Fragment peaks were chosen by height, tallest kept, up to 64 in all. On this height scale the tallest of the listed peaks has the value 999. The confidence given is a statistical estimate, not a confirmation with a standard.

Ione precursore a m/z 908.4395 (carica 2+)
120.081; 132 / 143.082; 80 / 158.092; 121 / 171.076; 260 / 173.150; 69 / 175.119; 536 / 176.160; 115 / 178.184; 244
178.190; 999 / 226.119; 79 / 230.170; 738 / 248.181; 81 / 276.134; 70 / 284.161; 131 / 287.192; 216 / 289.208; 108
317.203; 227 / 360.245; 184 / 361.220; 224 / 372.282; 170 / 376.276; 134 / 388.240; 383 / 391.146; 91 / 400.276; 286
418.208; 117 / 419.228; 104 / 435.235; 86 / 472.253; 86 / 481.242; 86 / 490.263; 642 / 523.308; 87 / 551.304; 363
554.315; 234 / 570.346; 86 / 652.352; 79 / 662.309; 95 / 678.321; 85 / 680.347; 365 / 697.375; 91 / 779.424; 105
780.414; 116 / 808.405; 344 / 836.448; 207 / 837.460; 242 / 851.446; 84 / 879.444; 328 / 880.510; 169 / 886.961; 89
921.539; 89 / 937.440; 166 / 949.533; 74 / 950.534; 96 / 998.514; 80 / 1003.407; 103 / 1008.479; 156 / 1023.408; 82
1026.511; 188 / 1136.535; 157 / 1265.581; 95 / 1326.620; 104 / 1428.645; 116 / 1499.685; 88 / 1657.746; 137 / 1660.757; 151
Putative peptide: [TMT6plex]-SAYEQAFQGDESVR (prob. 0.99)
Elemental formula: C75[13C]4H119N20[15N]O28
Calculated mass: 1814.8638 Da
Precursor error: +0.4 ppm
Share of listed intensity explained: 55%
Protein: Prolow-density lipoprotein receptor-related protein 1 (LRP1, Q07954)
Interpreted peaks: 120.08 (immonium F) | 158.09 (y_1-17) | 175.12 (y_1) | 230.17 (whole tag) | 276.13 (int FQ) | 289.21 (a_1) | 317.20 (b_1) | 360.25 (a_2) | 361.22 (y_3) | 388.24 (b_2) | 472.25 (y_4-18) | 490.26 (y_4) | 523.31 (a_3) | 551.30 (b_3) | 652.35 (a_4) | 662.31 (y_6) | 680.35 (b_4) | 780.41 (a_5) | 808.41 (b_5) | 851.45 (a_6) | 879.44 (b_6) | 937.44 (y_8) | 998.51 (a_7) | 1008.48 (y_9) | 1026.51 (b_7) | 1136.54 (y_10) | 1265.58 (y_11) | 1326.62 (b_10) | 1428.65 (y_12) | 1499.69 (y_13)

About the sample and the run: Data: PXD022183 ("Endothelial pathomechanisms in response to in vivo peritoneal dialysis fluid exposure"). The sample under study is from Homo sapiens. The protease used was trypsin. Instrument: Q Exactive (fragmentation by HCD).